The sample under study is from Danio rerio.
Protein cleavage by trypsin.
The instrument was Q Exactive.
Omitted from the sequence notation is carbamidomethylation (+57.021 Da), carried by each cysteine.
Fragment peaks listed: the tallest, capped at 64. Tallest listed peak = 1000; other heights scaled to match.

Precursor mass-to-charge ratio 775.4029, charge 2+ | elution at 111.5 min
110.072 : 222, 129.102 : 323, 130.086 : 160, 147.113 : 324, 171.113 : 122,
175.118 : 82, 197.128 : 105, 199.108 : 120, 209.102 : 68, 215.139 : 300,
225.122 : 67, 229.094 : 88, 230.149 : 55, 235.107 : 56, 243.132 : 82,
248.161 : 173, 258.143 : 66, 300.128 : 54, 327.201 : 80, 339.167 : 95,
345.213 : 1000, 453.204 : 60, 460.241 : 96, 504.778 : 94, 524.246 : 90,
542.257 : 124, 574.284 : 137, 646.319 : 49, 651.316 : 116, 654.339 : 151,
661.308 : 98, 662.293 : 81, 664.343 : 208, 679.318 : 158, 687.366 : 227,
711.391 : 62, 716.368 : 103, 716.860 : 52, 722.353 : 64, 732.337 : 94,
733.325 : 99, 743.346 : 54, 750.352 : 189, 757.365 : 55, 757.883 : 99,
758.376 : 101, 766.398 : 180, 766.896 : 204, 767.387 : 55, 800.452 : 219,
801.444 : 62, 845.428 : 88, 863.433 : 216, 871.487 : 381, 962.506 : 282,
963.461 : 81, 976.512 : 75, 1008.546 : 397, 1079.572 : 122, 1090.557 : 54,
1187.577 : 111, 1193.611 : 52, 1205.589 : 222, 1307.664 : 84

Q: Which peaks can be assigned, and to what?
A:
147.113 → y1 +K
248.161 → y2 +T
345.213 → y3 +P
460.241 → y4 +D
574.284 → y5 +N
687.366 → y6 +L
800.452 → y7 +I
871.487 → y8 +A
1008.546 → y9 +H
504.778 → y9²⁺
1079.572 → y10 +A
1193.611 → y11 +N
1307.664 → y12 +N
654.339 → y12²⁺
243.132 → b2 +EI
542.257 → b5 +NNA
679.318 → b6 +H
750.352 → b7 +A
863.433 → b8 +I
976.512 → b9 +L
1090.557 → b10 +N
1205.589 → b11 +D
129.102 → y1-H2O
130.086 → y1-NH3
230.149 → y2-H2O
327.201 → y3-H2O
225.122 → b2-H2O
339.167 → b3-H2O
453.204 → b4-H2O
524.246 → b5-H2O
661.308 → b6-H2O
662.293 → b6-NH3
732.337 → b7-H2O
733.325 → b7-NH3
845.428 → b8-H2O
1187.577 → b11-H2O
215.139 → a2
651.316 → a6
722.353 → a7
766.398 → parent-H2O²⁺
766.896 → parent-NH3²⁺
171.113 → int(PT-CO)
199.108 → int(PT)
209.102 → int(AH)
229.094 → int(NN)
300.128 → int(NNA)
110.072 → H immonium

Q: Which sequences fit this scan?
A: EINNAHAILNDPTK - very high, 99%

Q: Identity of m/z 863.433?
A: The ion b8 gives the peak at m/z 863.433; it corresponds to the first 8 residues (EINNAHAI), charge 1+.

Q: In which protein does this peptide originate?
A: DnaJ homolog subfamily C member 5 (dnajc5aa, Q6DGJ0), residues 60 to 73.